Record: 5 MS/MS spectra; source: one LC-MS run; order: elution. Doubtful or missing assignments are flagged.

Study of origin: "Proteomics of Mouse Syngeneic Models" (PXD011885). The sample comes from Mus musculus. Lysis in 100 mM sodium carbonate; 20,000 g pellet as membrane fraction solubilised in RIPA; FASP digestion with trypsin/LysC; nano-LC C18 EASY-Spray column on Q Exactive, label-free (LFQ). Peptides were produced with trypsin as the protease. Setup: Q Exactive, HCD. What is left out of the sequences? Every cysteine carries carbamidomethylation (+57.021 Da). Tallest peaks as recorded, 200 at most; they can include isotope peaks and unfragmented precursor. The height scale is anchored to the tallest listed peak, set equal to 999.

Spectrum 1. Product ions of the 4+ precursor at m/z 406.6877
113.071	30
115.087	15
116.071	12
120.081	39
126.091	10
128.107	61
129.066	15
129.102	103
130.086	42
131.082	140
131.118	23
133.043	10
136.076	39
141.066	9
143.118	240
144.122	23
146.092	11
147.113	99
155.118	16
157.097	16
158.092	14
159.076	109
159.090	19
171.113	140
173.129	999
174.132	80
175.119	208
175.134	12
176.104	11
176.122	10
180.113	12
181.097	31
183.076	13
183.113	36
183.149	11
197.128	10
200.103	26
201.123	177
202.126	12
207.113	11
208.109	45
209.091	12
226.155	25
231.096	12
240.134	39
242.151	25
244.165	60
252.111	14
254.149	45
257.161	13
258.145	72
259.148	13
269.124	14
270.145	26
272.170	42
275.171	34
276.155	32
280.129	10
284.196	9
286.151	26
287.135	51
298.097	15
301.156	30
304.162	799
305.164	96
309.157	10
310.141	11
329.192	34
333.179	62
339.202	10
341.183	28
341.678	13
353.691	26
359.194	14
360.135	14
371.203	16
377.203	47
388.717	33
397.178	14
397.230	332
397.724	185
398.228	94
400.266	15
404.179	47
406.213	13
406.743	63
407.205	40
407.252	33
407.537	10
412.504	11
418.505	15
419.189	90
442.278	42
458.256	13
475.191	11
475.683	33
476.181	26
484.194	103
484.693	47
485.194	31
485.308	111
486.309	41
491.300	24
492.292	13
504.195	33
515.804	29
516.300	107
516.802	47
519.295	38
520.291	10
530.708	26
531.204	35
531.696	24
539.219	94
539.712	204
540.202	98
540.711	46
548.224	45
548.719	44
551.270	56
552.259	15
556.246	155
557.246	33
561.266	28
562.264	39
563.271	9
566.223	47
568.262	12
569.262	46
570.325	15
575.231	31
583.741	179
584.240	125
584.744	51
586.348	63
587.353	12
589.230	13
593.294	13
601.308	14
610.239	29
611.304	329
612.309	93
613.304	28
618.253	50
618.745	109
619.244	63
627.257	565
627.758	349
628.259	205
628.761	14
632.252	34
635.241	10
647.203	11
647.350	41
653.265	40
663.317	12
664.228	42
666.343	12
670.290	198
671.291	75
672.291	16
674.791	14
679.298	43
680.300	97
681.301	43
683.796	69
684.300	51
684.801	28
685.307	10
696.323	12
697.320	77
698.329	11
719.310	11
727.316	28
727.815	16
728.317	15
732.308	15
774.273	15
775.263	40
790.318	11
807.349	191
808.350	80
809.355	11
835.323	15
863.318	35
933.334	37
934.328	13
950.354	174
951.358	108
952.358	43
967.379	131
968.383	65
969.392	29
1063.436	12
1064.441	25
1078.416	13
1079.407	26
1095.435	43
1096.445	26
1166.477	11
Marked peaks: 175.119 y1, 304.162 y2, 419.189 y3, 556.246 y4, 670.290 y5, 807.349 y6, 404.179 y6^2, 967.379 y7, 484.194 y7^2, 1095.435 y8, 548.224 y8^2, 1166.477 y9, 583.741 y9^2, 627.257 y10^2, 418.505 y10^3, 683.796 y11^2, 727.316 y12^2, 171.113 b2, 258.145 b3, 458.256 b5, 158.092 y1-NH3, 286.151 y2-H2O, 287.135 y2-NH3, 539.219 y4-NH3, 653.265 y5-NH3, 790.318 y6-NH3, 950.354 y7-NH3, 475.191 y7-H2O^2, 475.683 y7-NH3^2, 1078.416 y8-NH3, 539.712 y8-NH3^2, 575.231 y9-NH3^2, 618.253 y10-H2O^2, 618.745 y10-NH3^2, 674.791 y11-H2O^2, 240.134 b3-H2O, 143.118 a2, 131.082 internal-AS-CO, 141.066 internal-AS-H2O, 159.076 internal-AS, 173.129 internal-SL-CO, 183.113 internal-SL-H2O, 200.103 internal-AQ, 201.123 internal-SL, 252.111 internal-HN, 298.097 internal-CH, 359.194 internal-ASLS, 360.135 internal-AQC, 504.195 internal-HNHD, 540.202 internal-QCHN, 133.043 immonium C(cam), 144.122 a2 iso1, 174.132 internal-SL-CO iso1, 175.134 internal-SL-CO iso2, 176.122 y1 iso1, 202.126 internal-SL iso1, 259.148 b3 iso1, 305.164 y2 iso1, 476.181 y7-NH3^2 iso1, 484.693 y7^2 iso1, 485.194 y7^2 iso2, 557.246 y4 iso1, 584.240 y9^2 iso1, 584.744 y9^2 iso2, 619.244 y10-NH3^2 iso1, 627.758 y10^2 iso1, 628.259 y10^2 iso2, 628.761 y10^2 iso3, 671.291 y5 iso1, 672.291 y5 iso2, 684.300 y11^2 iso1, 684.801 y11^2 iso2, 685.307 y11^2 iso3, 727.815 y12^2 iso1, 728.317 y12^2 iso2, 808.350 y6 iso1, 809.355 y6 iso2, 951.358 y7-NH3 iso1, 952.358 y7-NH3 iso2, 968.383 y7 iso1, 969.392 y7 iso2, 1096.445 y8 iso1
Candidate sequences: {"VASLSAQCHNHDER": "confident"}
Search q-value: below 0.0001

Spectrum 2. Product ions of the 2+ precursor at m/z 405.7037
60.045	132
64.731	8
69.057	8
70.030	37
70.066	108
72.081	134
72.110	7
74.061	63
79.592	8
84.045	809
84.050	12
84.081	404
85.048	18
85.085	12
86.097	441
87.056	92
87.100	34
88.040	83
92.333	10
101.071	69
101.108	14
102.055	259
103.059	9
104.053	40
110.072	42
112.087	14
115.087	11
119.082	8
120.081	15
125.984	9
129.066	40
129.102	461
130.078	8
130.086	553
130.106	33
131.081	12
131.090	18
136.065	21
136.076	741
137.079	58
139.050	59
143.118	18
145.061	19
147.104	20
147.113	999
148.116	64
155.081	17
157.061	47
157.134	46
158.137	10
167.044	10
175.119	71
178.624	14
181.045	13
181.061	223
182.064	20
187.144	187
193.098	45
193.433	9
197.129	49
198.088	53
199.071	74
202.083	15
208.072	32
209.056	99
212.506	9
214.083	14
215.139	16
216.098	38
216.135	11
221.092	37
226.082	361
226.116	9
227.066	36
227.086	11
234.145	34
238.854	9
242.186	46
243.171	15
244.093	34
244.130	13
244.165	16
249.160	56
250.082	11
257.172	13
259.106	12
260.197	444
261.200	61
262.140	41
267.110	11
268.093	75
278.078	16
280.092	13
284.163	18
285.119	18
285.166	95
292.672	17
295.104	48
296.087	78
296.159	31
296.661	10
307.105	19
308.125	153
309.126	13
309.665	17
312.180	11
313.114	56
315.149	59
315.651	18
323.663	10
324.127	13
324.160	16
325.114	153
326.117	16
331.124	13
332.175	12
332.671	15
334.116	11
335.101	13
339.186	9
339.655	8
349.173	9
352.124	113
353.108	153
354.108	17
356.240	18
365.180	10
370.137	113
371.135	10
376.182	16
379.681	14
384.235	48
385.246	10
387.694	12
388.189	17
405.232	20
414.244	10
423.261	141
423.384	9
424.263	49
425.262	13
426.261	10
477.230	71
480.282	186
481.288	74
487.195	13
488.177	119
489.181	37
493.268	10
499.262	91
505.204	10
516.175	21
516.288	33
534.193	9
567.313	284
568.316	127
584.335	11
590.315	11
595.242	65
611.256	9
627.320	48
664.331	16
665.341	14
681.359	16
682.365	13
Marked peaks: 147.113 y1, 260.197 y2, 423.261 y3, 480.282 y4, 567.313 y5, 284.163 y5^2, 681.359 y6, 244.093 b2, 331.124 b3, 129.102 y1-H2O, 130.086 y1-NH3, 242.186 y2-H2O, 243.171 y2-NH3, 664.331 y6-NH3, 332.175 y6-H2O^2, 332.671 y6-NH3^2, 226.082 b2-H2O, 227.066 b2-NH3, 313.114 b3-H2O, 370.137 b4-H2O, 102.055 a1, 216.098 a2, 145.061 internal-SG, 193.098 internal-GY-CO, 202.083 internal-NS, 221.092 internal-GY, 308.125 internal-SGY, 60.045 immonium S, 84.045 immonium E-H2O, 84.081 immonium K-NH3, 86.097 immonium L/I, 87.056 immonium N, 101.108 immonium K, 136.076 immonium Y, 85.048 immonium E-H2O iso1, 85.085 immonium K-NH3 iso1, 87.100 immonium L/I iso1, 103.059 a1 iso1, 130.106 y1-H2O iso1, 131.090 y1-NH3 iso1, 137.079 immonium Y iso1, 148.116 y1 iso1, 227.086 b2-H2O iso1, 261.200 y2 iso1, 309.126 internal-SGY iso1, 424.263 y3 iso1, 425.262 y3 iso2, 481.288 y4 iso1, 568.316 y5 iso1, 665.341 y6-NH3 iso1, 682.365 y6 iso1
Candidate sequences: {"ENSGYLK": "confident"}
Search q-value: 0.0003

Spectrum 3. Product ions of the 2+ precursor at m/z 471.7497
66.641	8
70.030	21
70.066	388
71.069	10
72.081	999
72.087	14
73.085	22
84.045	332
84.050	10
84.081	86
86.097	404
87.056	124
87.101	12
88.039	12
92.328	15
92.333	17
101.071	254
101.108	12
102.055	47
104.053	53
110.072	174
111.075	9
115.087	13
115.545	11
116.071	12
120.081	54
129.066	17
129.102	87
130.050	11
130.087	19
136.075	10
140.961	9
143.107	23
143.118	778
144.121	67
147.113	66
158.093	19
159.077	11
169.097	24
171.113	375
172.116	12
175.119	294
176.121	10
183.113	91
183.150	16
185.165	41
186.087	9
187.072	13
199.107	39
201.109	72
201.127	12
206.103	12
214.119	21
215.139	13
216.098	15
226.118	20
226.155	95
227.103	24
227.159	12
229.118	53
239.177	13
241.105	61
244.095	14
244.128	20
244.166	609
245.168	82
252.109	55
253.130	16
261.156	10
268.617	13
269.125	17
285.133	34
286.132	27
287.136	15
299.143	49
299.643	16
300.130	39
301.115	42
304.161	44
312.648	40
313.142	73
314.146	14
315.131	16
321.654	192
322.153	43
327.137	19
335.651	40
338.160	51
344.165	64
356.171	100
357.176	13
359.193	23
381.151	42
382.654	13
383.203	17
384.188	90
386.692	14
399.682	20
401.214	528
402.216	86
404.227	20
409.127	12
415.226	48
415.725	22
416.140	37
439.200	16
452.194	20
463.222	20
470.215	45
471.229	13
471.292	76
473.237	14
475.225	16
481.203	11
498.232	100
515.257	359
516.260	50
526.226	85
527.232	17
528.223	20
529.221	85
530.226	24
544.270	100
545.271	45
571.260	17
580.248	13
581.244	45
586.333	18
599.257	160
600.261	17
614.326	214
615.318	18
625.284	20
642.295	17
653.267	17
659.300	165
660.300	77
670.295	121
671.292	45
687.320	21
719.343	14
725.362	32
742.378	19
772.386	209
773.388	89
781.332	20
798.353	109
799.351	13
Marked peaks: 147.113 y1, 244.166 y2, 359.193 y3, 544.270 y5, 659.300 y6, 772.386 y7, 386.692 y7^2, 171.113 b2, 129.102 y1-H2O, 130.087 y1-NH3, 226.155 y2-H2O, 143.118 a2, 158.093 internal-AN-CO, 159.077 internal-DA-CO, 186.087 internal-AN, 187.072 internal-DA, 229.118 internal-LD, 301.115 internal-DAN, 416.140 internal-DAND, 70.066 immonium P, 72.081 immonium V, 84.081 immonium K-NH3, 86.097 immonium L/I, 87.056 immonium N, 88.039 immonium D, 101.108 immonium K, 71.069 immonium P iso1, 73.085 immonium V iso1, 87.101 immonium L/I iso1, 144.121 a2 iso1, 172.116 b2 iso1, 227.159 y2-H2O iso1, 245.168 y2 iso1, 545.271 y5 iso1, 660.300 y6 iso1, 773.388 y7 iso1
Candidate sequences: {"AVLDANDPK": "confident"}
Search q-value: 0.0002

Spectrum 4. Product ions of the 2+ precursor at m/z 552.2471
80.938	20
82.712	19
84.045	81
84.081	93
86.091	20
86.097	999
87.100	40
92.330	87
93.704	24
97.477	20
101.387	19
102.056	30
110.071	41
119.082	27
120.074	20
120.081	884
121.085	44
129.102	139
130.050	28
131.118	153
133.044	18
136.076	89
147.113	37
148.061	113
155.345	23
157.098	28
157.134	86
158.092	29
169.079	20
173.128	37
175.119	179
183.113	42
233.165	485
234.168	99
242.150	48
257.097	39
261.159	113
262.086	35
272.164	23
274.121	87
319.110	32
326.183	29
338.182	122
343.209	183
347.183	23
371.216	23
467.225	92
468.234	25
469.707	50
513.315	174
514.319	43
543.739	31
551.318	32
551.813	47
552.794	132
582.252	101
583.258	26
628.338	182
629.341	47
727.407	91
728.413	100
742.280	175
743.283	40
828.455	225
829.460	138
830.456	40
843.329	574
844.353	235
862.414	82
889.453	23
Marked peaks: 175.119 y1, 338.182 y2, 467.225 y3, 582.252 y4, 742.280 y5, 843.329 y6, 261.159 b2, 158.092 y1-NH3, 469.707 y7-H2O^2, 233.165 a2, 262.086 internal-TC, 84.045 immonium E-H2O, 86.097 immonium L/I, 102.056 immonium E, 120.081 immonium F, 133.044 immonium C(cam), 136.076 immonium Y, 87.100 immonium L/I iso1, 121.085 immonium F iso1, 234.168 a2 iso1, 583.258 y4 iso1, 743.283 y5 iso1
Candidate sequences: {"FLTCDEYR": "confident"}
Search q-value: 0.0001
Another precursor seems to contribute: ICTVDGIPAR, charge 2, m/z 551.29; its peaks: 274.121 b2, 343.209 y3, 513.315 y5, 628.338 y6, 727.407 y7, 828.455 y8

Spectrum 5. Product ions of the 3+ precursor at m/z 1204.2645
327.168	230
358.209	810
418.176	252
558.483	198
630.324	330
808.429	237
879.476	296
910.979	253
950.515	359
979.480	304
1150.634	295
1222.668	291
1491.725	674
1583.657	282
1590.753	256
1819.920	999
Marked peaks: 358.209 y4, 808.429 y8, 879.476 y9, 950.515 y10, 1150.634 y12, 1819.920 y19, 418.176 b4, 630.324 b6
Candidate sequences: {"SACVLVSDMLGSATGDVQPAMDAIASLAAAELHPGGK": "tentative"}